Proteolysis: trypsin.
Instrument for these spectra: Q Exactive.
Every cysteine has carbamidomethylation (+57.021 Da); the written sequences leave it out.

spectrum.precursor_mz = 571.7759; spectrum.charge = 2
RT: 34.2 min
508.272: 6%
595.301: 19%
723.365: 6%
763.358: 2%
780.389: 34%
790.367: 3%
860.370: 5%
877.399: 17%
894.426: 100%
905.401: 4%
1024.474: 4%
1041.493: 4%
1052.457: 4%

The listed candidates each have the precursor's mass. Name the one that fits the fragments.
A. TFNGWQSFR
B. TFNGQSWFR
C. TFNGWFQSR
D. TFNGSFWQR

The answer is B. b and y ions matched to peaks: 4 for A, 6 for B, 4 for C and 4 for D.

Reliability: 99%
Ions assigned: y3 = 508.272, y4 = 595.301, y5 = 723.365, y6-17 = 763.358, y6 = 780.389, y7-17 = 877.399, y7 = 894.426, y8-17 = 1024.474, y8 = 1041.493